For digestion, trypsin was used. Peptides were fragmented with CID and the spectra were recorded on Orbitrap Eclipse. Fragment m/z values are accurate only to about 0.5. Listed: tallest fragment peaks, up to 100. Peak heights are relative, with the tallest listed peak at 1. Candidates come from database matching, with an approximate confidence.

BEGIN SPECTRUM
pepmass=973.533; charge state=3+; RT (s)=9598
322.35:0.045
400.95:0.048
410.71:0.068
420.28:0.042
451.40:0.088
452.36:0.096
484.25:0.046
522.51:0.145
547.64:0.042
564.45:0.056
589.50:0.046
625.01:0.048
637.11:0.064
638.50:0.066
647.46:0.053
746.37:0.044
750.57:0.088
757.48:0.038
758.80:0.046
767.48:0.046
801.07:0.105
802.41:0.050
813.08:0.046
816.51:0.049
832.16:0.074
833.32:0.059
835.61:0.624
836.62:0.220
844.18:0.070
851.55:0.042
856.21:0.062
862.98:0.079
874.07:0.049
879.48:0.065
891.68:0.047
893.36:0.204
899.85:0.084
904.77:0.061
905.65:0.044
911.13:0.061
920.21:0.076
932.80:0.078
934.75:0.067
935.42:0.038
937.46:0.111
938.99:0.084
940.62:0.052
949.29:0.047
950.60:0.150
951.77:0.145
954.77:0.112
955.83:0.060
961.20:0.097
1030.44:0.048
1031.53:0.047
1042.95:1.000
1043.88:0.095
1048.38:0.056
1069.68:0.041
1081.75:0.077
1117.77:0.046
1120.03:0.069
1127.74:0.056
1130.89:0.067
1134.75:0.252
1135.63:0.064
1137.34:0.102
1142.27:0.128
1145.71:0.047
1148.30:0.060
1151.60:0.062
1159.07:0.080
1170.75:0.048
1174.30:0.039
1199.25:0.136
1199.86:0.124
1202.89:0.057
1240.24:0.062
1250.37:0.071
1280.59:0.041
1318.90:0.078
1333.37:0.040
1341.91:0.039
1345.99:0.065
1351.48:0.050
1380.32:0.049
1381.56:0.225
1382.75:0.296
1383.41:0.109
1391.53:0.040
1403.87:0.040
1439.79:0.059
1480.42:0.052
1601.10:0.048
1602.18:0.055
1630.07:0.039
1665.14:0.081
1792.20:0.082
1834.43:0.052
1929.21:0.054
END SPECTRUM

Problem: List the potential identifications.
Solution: [+304.2071]-DVQMLQDAISK[+304.2071]MDPTDAK[+304.2071] (prob. 99%)

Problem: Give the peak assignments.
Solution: b13++ = 1042.95, y5+ = 835.61, b7+ = 1134.75, y5+ isotope = 836.62, y11++ = 893.36, y6+ = 950.60, y2+ = 522.51, b16++ = 1199.25, y9++ or y16+++ = 801.07, y1+ = 451.40, a4+ = 750.57, b9+ = 1318.90, y7+ = 1081.75, y17++ = 1250.37, b7+ isotope = 1135.63, y9+ isotope = 1602.18, b3+ = 647.46, y9+ = 1601.10, b5+ = 891.68, b1+ = 420.28

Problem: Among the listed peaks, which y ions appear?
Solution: y1, y2, y5, y6, y7, y9, y11 and y17.

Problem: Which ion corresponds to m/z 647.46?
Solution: m/z 647.46 is due to b3+, that is, the first 3 residues (DVQ), charge 1+.

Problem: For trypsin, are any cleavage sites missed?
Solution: 1 skipped, after K11.

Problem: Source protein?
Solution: Hsp90 co-chaperone Cdc37 (CDC37, Q16543), residues 313 to 330.